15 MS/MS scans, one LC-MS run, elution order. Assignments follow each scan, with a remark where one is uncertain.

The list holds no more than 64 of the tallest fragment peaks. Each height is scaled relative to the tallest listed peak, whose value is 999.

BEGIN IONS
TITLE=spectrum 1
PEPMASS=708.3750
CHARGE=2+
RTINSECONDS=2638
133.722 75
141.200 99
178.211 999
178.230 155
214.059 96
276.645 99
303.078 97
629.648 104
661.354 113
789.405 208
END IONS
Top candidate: AEALK[+114.0429]QGNAIMR
Est. probability: 60%
Close rivals: none in contention
Interpreted peaks:
ion	m/z
y6	661.354
y7	789.405

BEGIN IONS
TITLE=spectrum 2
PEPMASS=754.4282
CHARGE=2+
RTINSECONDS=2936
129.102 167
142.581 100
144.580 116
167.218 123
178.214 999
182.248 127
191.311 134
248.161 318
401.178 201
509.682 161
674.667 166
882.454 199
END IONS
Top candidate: KAALK[+114.0429]TASDFITK
Est. probability: 50%
Close rivals: K[+114.0429]AALKTASDFITK (prob. 10%)
Interpreted peaks (first sequence):
ion	m/z
y1-H2O	129.102
y2	248.161
y8	882.454

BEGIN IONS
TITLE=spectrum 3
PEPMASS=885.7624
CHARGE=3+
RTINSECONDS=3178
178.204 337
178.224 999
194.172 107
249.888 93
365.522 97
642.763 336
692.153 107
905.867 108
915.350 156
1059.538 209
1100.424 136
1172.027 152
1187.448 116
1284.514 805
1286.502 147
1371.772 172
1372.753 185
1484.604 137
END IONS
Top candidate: ALKPSVK[+114.0429]VYAAEPSNADDC[+57.0215]YQSK
Est. probability: 70%
Close rivals: ALK[+114.0429]PSVKVYAAEPSNADDC[+57.0215]YQSK (prob. 15%)
Interpreted peaks (first sequence):
ion	m/z
y11++	642.763
y7	915.350
y9	1100.424
y20++	1172.027
y10	1187.448
y11	1284.514
b12	1371.772
y13	1484.604

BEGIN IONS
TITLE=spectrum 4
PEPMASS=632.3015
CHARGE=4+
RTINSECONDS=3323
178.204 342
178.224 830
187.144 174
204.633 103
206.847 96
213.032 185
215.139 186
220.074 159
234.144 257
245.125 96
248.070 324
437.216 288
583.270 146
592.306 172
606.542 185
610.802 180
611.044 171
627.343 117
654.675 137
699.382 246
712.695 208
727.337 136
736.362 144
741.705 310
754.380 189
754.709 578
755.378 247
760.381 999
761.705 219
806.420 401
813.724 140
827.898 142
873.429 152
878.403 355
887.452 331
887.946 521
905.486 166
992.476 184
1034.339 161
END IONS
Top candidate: SC[+57.0215]GSSSHENRPLDLLHK[+114.0429]MESK
Est. probability: 90%
Close rivals: none in contention
Interpreted peaks:
ion	m/z
a2	220.074
y2	234.144
b2	248.070
y6++	437.216
y5	736.362
y19+++	760.381
y20+++	813.724
y6	873.429

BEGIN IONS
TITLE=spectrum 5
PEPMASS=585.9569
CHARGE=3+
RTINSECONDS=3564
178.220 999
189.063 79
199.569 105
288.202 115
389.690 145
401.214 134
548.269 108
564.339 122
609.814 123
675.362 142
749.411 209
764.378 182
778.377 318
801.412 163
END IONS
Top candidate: IDPPDPTK[+114.0429]PDYDIR
Est. probability: 90%
Close rivals: none in contention
Interpreted peaks:
ion	m/z
y2	288.202
y6++	389.690
y9++	609.814
y12++	764.378
y6	778.377

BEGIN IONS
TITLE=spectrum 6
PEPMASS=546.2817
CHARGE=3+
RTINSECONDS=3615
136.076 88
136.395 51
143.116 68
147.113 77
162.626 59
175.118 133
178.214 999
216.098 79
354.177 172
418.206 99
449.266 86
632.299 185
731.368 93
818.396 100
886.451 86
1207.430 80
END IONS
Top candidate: SQK[+114.0429]FTLSVDVEGGR
Est. probability: 90%
Close rivals: none in contention
Interpreted peaks:
ion	m/z
y1	175.118
b2	216.098
y4	418.206
y6	632.299
y7	731.368
y8	818.396

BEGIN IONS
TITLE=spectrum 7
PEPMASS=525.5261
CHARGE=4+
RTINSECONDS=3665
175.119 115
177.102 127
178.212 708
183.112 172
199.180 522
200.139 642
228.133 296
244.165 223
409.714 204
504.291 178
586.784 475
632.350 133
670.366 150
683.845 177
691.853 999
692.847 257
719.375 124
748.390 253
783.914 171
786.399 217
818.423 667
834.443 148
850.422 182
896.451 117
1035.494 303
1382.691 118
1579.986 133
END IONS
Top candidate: NLGFTAIPLHGQMSQSK[+114.0429]R
Est. probability: 99%
Close rivals: none in contention
Interpreted peaks:
ion	m/z
y1	175.119
a2	200.139
b2	228.133
y3	504.291
y9++	586.784
y4	632.350
y11++	691.853
y5	719.375
y12++	748.390
y13++	783.914
y14++	834.443
y6	850.422
y8	1035.494
y11	1382.691

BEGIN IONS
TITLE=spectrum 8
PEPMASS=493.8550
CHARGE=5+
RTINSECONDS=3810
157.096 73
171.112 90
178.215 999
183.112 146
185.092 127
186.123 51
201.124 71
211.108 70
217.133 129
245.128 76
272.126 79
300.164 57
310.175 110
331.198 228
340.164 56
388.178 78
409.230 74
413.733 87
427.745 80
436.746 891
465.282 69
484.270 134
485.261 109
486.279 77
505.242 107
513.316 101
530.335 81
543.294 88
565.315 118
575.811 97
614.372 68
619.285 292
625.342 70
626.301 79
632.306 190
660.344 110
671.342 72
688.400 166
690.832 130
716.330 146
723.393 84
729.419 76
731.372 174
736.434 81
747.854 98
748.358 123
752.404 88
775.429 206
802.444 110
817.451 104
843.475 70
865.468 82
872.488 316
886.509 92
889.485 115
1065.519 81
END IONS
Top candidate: K[+114.0429]GFGDPFSGKDPFVPSSAAKPSK
Est. probability: 80%
Close rivals: KGFGDPFSGK[+114.0429]DPFVPSSAAKPSK (prob. 5%)
Interpreted peaks (first sequence):
ion	m/z
y3-H2O++	157.096
y6+++	201.124
internal PSS	272.126
b2	300.164
y3	331.198
y9-H2O++	427.745
y9++	436.746
y10++	486.279
y5	530.335
b5	619.285
internal PFSGKD	632.306
y7	688.400
b6	716.330
b13++	747.854
b13++ iso1	748.358
y8	775.429
y9	872.488

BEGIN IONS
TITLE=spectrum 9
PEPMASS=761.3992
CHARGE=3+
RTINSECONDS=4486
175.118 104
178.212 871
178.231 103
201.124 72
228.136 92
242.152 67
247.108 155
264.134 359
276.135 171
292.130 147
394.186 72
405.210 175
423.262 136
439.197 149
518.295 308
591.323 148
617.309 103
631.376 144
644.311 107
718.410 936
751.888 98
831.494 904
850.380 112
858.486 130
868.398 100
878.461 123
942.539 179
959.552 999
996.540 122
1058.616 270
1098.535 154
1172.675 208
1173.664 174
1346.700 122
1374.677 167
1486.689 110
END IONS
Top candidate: QYFQTAEK[+114.0429]NVQLSLLTER
Est. probability: 99%
Close rivals: none in contention
Interpreted peaks:
ion	m/z
y1	175.118
internal LS	201.124
internal VQ	228.136
internal QL	242.152
a2	264.134
internal FQ	276.135
b2	292.130
y3	405.210
b3	439.197
y4	518.295
y5	631.376
y6	718.410
y7	831.494
b7-H2O	850.380
b7	868.398
y8-NH3	942.539
y8	959.552
y9	1058.616
y10	1172.675

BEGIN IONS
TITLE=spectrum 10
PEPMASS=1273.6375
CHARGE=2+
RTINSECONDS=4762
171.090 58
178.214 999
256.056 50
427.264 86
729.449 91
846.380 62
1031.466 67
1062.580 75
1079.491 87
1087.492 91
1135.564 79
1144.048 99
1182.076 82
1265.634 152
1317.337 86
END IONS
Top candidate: ALK[+114.0429]GQFNFDHPDAFDNELILK
Est. probability: 90%
Close rivals: none in contention
Interpreted peaks:
ion	m/z
b3	427.264
y6	729.449
y9	1062.580
b18++	1087.492
b9	1135.564
b19++	1144.048

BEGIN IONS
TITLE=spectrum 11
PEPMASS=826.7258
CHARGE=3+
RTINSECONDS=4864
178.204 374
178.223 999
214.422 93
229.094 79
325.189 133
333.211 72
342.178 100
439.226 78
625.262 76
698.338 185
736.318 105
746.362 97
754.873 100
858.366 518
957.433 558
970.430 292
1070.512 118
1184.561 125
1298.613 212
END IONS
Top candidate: TDK[+114.0429]NYSFPLNNLVC[+57.0215]SYDSVK
Est. probability: 90%
Close rivals: none in contention
Interpreted peaks:
ion	m/z
internal NN	229.094
internal PLN	325.189
y3	333.211
internal LNN	342.178
internal PLNN	439.226
y6	698.338
b5	736.318
y13-NH3++	746.362
y13++	754.873
y7	858.366
y8	957.433
b7	970.430
y9	1070.512
y10	1184.561
y11	1298.613

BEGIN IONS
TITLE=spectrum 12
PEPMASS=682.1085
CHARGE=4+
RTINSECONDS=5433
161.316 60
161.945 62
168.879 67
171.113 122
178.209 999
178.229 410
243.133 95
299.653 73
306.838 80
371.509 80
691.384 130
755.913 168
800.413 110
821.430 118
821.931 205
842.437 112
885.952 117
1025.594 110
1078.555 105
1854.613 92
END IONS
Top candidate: GLASK[+114.0429]AAELEMELNEHSLVIDTLK
Est. probability: 90%
Close rivals: none in contention
Interpreted peaks:
ion	m/z
b2	171.113
y12++	691.384
y13++	755.913
y14++	821.430
y14++ iso1	821.931
b8	842.437
y15++	885.952
y9	1025.594

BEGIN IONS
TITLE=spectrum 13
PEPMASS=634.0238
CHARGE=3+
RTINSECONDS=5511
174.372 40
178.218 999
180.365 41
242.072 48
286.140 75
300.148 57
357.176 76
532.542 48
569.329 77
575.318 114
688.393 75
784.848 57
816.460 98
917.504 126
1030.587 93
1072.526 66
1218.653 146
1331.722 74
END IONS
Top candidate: IGDAIVLGMITQLK[+114.0429]EGK
Est. probability: 99%
Close rivals: none in contention
Interpreted peaks:
ion	m/z
b3	286.140
b4	357.176
b6	569.329
y4	575.318
y5	688.393
y6	816.460
y7	917.504
y8	1030.587
y10	1218.653
y11	1331.722

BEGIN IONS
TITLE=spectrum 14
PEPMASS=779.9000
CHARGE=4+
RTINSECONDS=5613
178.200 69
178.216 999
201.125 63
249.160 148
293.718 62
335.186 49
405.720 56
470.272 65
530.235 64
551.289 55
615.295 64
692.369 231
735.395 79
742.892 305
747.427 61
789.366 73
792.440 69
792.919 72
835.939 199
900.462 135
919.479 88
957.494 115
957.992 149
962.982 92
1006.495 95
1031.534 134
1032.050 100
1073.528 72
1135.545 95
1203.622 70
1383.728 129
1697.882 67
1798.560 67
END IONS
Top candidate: [+42.0106]-MNK[+114.0429]LYIGNLNESVTPADLEKVFAEHK
Est. probability: 90%
Close rivals: none in contention
Interpreted peaks:
ion	m/z
internal NK[+114.0429]L	470.272
b3	530.235
y12++	692.369
y13++	742.892
b5-NH3	789.366
y14++	792.440
y15++	835.939
y16++	900.462
b6	919.479
y17++	957.494
y17++ iso1	957.992
b8-NH3	1073.528
b9	1203.622
y12	1383.728

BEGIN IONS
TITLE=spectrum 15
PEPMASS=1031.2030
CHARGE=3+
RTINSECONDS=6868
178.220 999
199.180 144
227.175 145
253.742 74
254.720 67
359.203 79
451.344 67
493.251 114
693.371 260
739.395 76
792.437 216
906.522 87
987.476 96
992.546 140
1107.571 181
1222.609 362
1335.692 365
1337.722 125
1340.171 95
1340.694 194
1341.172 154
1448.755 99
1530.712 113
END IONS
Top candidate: LLADPTGAFGK[+114.0429]ETDLLLDDSLVSIFGNR
Est. probability: 90%
Close rivals: none in contention
Interpreted peaks:
ion	m/z
a2	199.180
b2	227.175
y4	493.251
y6	693.371
b8	739.395
y7	792.437
y9	992.546
y10	1107.571
y11	1222.609
y12	1335.692
y24++	1340.171
y13	1448.755

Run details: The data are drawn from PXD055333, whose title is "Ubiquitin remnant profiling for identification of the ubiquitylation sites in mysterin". The sample is from Homo sapiens. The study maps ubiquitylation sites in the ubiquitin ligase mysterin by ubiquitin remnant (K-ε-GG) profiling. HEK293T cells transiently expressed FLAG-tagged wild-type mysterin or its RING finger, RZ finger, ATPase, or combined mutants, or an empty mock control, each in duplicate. Digestion: trypsin. Setup: Orbitrap Fusion Lumos, HCD.